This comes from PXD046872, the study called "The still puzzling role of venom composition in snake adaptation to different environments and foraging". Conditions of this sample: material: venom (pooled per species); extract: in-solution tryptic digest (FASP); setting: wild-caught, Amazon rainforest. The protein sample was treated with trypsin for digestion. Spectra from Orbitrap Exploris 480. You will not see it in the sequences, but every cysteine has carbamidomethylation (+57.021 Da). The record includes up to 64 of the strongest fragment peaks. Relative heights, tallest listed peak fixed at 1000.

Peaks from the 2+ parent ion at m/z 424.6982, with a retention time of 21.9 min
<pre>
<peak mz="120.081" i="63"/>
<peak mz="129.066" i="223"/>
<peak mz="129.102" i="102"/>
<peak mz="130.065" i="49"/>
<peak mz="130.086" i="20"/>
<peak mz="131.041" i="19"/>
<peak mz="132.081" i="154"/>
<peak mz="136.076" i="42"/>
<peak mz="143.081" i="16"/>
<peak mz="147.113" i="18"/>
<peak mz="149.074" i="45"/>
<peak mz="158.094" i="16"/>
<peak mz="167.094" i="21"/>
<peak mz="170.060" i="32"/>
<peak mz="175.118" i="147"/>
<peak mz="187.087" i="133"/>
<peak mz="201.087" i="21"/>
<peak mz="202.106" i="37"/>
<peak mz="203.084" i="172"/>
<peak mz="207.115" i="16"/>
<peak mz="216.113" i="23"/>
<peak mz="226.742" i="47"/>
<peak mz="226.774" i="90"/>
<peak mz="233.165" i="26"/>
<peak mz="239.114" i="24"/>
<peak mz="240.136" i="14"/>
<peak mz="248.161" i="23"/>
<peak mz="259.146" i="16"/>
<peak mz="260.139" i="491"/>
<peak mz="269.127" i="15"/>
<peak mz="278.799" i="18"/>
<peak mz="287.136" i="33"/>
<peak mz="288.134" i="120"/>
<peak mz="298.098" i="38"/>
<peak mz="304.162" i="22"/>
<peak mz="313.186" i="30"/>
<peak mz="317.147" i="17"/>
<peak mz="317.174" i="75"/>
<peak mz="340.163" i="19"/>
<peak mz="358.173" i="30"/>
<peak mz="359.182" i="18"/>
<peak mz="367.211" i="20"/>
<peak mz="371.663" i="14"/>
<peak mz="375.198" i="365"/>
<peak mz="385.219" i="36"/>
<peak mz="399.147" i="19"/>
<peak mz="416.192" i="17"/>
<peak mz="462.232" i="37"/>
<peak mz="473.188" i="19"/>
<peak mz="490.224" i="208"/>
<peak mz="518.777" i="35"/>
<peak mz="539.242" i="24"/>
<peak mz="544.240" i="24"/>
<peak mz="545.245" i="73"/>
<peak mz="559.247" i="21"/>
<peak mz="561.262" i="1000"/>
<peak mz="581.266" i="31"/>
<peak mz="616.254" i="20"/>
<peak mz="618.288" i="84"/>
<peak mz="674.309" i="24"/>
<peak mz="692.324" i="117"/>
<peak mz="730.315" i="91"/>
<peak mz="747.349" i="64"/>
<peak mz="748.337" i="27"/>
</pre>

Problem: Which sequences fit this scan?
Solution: TWADAER
Posterior probability: 0.99

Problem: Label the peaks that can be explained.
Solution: 158.094 = y1-NH3, 175.118 = y1, 201.087 = internal AE, 260.139 = a2, 287.136 = y2-NH3, 288.134 = b2, 304.162 = y2, 358.173 = y3-NH3, 375.198 = y3, 416.192 = prec-NH3^2, 490.224 = y4, 544.240 = y5-NH3, 545.245 = b5, 561.262 = y5, 730.315 = y6-NH3, 747.349 = y6

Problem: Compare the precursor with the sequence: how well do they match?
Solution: Calculated m/z: 424.6985; error: -0.7 ppm.

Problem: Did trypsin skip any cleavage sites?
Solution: None.

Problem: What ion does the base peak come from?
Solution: The peak at m/z 561.262 belongs to y5, i.e. the last 5 residues (ADAER), charge 1+.